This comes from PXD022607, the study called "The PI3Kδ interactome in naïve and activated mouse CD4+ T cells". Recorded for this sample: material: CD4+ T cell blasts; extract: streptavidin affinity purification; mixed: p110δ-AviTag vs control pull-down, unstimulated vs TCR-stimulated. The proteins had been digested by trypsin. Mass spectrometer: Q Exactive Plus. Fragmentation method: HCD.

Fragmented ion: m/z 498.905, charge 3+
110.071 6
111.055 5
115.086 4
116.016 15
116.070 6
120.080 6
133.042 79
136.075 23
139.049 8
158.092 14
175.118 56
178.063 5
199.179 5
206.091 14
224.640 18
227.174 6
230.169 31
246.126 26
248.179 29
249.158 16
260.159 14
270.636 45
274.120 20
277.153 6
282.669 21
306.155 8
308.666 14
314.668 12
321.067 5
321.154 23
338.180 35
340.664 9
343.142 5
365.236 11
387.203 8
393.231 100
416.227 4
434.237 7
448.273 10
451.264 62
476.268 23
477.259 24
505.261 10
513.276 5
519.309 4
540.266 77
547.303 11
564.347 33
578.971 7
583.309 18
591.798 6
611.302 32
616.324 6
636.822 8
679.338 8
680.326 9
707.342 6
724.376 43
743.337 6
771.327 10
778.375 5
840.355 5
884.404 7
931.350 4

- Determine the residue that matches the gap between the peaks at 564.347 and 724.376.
  Taking the difference yields 160.029, in agreement with cysteine (C) with carbamidomethylation, residue mass 160.031.

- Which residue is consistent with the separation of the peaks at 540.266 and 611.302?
  A residue mass of 71.037, that of alanine (A), matches the observed gap of 71.036.

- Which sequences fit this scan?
  [+229.1629]-YM[+15.9949]AC[+57.0215]C[+57.0215]LLYR
Estimated confidence: 0.99

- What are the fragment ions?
  133.042 (imm C(cam)), 136.075 (imm Y), 158.092 (y1-NH3), 175.118 (y1), 199.179 (LL-CO internal), 227.174 (LL internal), 230.169 (intact tag), 246.126 (C[+57.0215]L-CO internal), 249.158 (LY-CO internal), 274.120 (C[+57.0215]L internal), 277.153 (LY internal), 321.067 (C[+57.0215]C[+57.0215] internal), 321.154 (y2-NH3), 338.180 (y2), 365.236 (a1), 387.203 (C[+57.0215]LL internal), 393.231 (b1), 434.237 (y3-NH3), 451.264 (y3), 476.268 (b2-CH4SO), 540.266 (b2), 547.303 (b3-CH4SO), 564.347 (y4), 583.309 (a3), 611.302 (b3), 724.376 (y5), 743.337 (a4), 771.327 (b4), 884.404 (y6)

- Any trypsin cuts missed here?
  Missed cleavages: none.

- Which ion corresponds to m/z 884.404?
  Identity of m/z 884.404: y6 - the last 6 residues (CCLLYR), charge 1+.

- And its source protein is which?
  Tubulin alpha chain-like 3 (Tubal3, Q3UX10), residues 319 to 327 (other genes whose proteins hold it: 4).

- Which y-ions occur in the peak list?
  y1, y2, y3, y4, y5 and y6.